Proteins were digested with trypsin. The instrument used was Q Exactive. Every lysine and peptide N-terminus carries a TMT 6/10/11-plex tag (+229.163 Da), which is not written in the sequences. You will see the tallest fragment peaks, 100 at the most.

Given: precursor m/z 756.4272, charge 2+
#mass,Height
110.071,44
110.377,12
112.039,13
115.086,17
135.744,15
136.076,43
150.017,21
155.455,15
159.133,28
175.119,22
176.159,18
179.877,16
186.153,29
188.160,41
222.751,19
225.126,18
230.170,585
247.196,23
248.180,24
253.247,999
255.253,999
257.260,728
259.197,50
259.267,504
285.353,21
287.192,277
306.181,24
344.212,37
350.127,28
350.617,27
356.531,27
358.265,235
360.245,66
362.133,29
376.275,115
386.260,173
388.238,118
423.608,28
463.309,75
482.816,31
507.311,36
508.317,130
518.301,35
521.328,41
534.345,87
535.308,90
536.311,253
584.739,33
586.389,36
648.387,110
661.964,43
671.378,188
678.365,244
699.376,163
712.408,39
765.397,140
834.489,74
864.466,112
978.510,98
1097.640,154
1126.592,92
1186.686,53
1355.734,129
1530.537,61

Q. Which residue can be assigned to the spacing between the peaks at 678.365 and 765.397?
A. gap=87.032; residue=serine (S); residue mass=87.032

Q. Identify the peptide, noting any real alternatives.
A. GVYESVNASK (0.99)

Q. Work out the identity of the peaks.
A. 136.076: Y immonium, 230.170: intact tag, 259.197: a1, 287.192: b1, 358.265: a2, 376.275: y1, 386.260: b2, 463.309: y2, 521.328: a3, 534.345: y3, 648.387: y4, 678.365: b4, 765.397: b5, 834.489: y6, 864.466: b6, 978.510: b7, 1126.592: y8

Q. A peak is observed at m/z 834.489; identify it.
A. The peak at m/z 834.489 is assigned to y6, which represents the last 6 residues (SVNASK), charge 1+.

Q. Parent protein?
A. glutathione transferase (KIW84_034319, A0A9D5B489, Pisum sativum), residues 214 to 223.